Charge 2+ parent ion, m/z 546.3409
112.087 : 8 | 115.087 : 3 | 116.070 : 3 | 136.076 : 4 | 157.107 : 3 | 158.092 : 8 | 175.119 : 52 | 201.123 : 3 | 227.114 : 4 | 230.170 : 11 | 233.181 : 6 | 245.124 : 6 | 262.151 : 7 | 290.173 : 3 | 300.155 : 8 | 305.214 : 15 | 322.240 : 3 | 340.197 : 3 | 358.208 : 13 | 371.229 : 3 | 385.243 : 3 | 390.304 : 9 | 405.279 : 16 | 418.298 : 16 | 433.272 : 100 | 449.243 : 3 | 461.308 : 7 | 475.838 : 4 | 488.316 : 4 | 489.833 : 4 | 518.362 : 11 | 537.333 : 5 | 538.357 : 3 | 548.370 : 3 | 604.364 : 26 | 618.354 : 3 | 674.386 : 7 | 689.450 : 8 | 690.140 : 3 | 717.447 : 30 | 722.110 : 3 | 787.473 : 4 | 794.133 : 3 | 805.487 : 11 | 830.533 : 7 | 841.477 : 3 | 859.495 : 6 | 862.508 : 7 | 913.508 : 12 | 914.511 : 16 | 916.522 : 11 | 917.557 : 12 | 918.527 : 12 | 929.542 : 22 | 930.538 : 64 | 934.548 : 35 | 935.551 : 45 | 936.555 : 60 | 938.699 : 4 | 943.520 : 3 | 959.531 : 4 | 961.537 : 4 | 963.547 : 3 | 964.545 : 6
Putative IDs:
1. [TMTpro]-LEGLLSR	90%
Chemical formula: C42[13C]7H87N11[15N]2O14
Intensity explained: 31%
Bond coverage: 5 of 6
Precursor neutral mass: 1090.667 Da
Stretches of unproven order: E2-G3
Fragment ions: 112.087: R-NH3 immonium | 157.107: y1-H2O | 158.092: y1-NH3 | 175.119: y1 | 245.124: y2-NH3 | 262.151: y2 | 300.155: int EGL | 305.214: whole tag | 358.208: y3-NH3 | 371.229: int GLLS | 390.304: a1 | 418.298: b1 | 488.316: y4 | 537.333: precursor-H2O++ | 604.364: b3 | 674.386: y6 | 689.450: a4 | 717.447: b4 | 830.533: b5 | 917.557: b6

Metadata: The biological material was derived from Homo sapiens. Sample conditions: run type: fraction series; material: spinal cord tissue; extract: high-pH reversed-phase peptide fraction; fraction: 05. Proteolysis was carried out with trypsin. The spectra come from Orbitrap Astral, and fragmentation was by HCD.